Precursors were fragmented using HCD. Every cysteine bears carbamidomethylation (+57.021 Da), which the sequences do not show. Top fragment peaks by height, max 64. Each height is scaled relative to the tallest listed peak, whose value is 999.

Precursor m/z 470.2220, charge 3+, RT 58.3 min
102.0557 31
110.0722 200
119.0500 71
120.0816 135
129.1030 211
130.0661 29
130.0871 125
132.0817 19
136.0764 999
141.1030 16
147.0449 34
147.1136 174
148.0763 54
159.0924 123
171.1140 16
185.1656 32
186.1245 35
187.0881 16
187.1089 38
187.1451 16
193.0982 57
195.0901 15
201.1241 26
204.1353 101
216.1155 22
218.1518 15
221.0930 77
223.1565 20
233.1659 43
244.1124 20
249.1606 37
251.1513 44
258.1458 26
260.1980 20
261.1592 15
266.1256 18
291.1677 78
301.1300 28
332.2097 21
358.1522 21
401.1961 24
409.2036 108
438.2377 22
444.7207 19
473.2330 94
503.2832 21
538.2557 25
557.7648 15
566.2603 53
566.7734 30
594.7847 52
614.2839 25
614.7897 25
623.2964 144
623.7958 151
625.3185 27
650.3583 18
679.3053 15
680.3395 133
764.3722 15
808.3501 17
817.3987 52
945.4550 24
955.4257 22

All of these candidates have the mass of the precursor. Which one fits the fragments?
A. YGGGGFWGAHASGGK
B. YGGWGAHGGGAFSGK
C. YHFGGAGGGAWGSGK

Candidate B, YGGWGAHGGGAFSGK. Series b and y, matched ions: 7 for A, 13 for B and 5 for C.

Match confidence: very strong, 99%
Matched peaks: 147.11 [y1], 204.14 [y2], 291.17 [y3], 438.24 [y4], 680.34 [y8], 817.40 [y9], 409.20 [y9^2], 444.72 [y10^2], 945.46 [y11], 473.23 [y11^2], 594.78 [y13^2], 623.30 [y14^2], 221.09 [b2], 129.10 [y1-H2O], 130.09 [y1-NH3], 186.12 [y2-H2O], 187.11 [y2-NH3], 557.76 [y12-NH3^2], 614.28 [y14-H2O^2], 193.10 [a2], 195.09 [int(HG)], 266.13 [int(GAH)], 301.13 [int(GGW)], 358.15 [int(GGWG)], 110.07 [imm H], 120.08 [imm F], 136.08 [imm Y], 159.09 [imm W], 614.79 [y14-H2O^2+i], 623.80 [y14^2+i]